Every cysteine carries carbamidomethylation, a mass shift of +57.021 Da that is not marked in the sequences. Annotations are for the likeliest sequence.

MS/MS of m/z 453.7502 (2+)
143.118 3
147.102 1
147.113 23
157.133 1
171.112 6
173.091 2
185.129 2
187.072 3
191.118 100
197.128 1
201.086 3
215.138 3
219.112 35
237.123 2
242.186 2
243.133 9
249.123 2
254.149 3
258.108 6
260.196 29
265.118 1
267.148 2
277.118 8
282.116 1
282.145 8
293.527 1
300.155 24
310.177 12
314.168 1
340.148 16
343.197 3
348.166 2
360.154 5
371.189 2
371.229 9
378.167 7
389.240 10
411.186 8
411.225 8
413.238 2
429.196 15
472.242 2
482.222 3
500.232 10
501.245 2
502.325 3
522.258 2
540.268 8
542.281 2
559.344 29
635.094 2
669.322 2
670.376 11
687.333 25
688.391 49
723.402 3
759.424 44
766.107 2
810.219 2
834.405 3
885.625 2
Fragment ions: 147.113 -> y1 +K | 260.196 -> y2 +I | 389.240 -> y3 +E | 502.325 -> y4 +L | 559.344 -> y5 +G | 688.391 -> y6 +E | 759.424 -> y7 +A | 219.112 -> b2 +FA | 242.186 -> y2-18 | 371.229 -> y3-18 | 670.376 -> y6-18 | 191.118 -> a2 | 143.118 -> int. GL-28 | 171.112 -> int. GL | 173.091 -> int. AE-28 | 187.072 -> int. EG | 201.086 -> int. AE | 215.138 -> int. LE-28 | 243.133 -> int. LE | 258.108 -> int. AEG | 282.145 -> int. EGL-18 | 300.155 -> int. EGL | 371.189 -> int. AEGL | 413.238 -> int. GLEI | 429.196 -> int. EGLE
Sequences that fit:
  FAEGLEIK: 99%
Formula: C42H67N9O13
Mass error: +0.0 ppm
Intensity explained: 74%
Bonds covered: 7 of 7
Species: Bdellovibrio bacteriovorus
Measured neutral mass: 905.486 Da
Looks chimeric with: AFFETYK/2 at m/z 453.22, with 310.177 -> y2 | 411.225 -> y3 | 540.268 -> y4 | 687.333 -> y5 | 834.405 -> y6

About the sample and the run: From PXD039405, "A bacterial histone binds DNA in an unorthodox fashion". The sample: organism: Bdellovibrio bacteriovorus; material: cells; extract: whole cell extract; method: Q Exactive, HCD, 120 min gradient. Cleavage enzyme: trypsin. The data were collected using HCD fragmentation.